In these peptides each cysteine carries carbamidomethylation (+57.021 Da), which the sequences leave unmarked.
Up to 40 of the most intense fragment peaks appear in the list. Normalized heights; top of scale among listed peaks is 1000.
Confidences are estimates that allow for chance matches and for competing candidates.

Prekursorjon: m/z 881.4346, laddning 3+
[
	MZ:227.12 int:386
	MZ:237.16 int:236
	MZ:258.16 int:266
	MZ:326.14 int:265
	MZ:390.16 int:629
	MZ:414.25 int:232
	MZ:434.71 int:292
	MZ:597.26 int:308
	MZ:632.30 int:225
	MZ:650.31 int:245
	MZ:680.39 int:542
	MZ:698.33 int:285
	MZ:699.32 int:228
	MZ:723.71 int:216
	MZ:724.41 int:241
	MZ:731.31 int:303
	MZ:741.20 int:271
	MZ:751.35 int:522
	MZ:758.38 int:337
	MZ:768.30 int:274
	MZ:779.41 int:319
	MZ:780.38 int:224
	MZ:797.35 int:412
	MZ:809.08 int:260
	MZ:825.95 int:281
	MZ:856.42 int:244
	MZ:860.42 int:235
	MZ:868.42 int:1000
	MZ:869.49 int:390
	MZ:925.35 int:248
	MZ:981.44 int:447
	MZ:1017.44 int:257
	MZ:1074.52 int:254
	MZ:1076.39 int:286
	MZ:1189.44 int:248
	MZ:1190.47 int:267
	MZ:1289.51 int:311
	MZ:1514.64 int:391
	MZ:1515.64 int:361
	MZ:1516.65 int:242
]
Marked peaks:
ion	m/z
y3 +DQK	390.16
y5 +EI	632.30
y6 +V	731.31
y7 +E	860.42
y9 +DV	1074.52
y10 +D	1189.44
y13 +PEV	1514.64
b2 +VH	237.16
b6	597.26
b7 +T	698.33
b8 +V	797.35
b9 +A	868.42
b9++	434.71
b10 +I	981.44
y2-NH3	258.16
b7-H2O	680.39
b8-H2O	779.41
b9 M+1	869.49
y13 M+1	1515.64
What it could be:
  VHTSTATVAIM(ox)PEVDDVEVEIDQK | very high, 99%
Formula: C112H184N28O43S; Mass error: +1.0 ppm; Explained intensity: 55%; Backbone bonds with an ion: 13 of 23; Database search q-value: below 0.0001; Observed mass: 2641.282 Da; Order not fixed by the main ion series: V1-H2, T3-A6, P12-V14, D16-V17, E20-I21, D22-K24

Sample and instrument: The material is from Trichodesmium erythraeum IMS101. Recorded for this sample: strain: IMS101. Proteolytic enzyme: trypsin. The mass spectrometer was Orbitrap Fusion. Fragment m/z values are accurate only to about 0.5.